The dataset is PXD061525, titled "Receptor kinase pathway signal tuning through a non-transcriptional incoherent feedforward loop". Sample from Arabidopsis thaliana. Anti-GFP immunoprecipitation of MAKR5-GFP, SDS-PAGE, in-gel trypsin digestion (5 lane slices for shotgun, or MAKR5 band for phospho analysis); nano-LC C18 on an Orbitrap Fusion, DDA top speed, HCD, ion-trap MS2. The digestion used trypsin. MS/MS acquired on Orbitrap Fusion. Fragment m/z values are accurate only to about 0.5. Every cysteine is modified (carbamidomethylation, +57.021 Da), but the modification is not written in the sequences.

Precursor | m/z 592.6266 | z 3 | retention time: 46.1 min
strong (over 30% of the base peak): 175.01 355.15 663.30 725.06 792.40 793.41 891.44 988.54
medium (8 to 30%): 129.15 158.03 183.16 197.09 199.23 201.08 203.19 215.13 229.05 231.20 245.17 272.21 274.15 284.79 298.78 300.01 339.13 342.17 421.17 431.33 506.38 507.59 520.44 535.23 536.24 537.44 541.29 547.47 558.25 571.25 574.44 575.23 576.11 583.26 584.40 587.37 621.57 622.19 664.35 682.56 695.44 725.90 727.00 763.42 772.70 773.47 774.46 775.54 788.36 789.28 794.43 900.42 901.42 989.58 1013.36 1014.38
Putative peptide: MVAELDEPVEQNFVR, almost certain, 99%
Elemental formula: C77H122N20O26S
Monoisotopic mass: 1774.8560 Da
Cleavages seen: 9 of 14
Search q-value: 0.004
Order taken from the database: M1-V2, A3-E7
Peaks accounted for:
175.01  y_1
274.15  y_2
421.17  y_3
535.23  y_4
663.30  y_5
792.40  y_6
891.44  y_7
988.54  y_8
231.20  b_2
788.36  b_7
621.57  b_11²⁺
203.19  a_2
664.35  y_5 iso1
793.41  y_6 iso1
989.58  y_8 iso1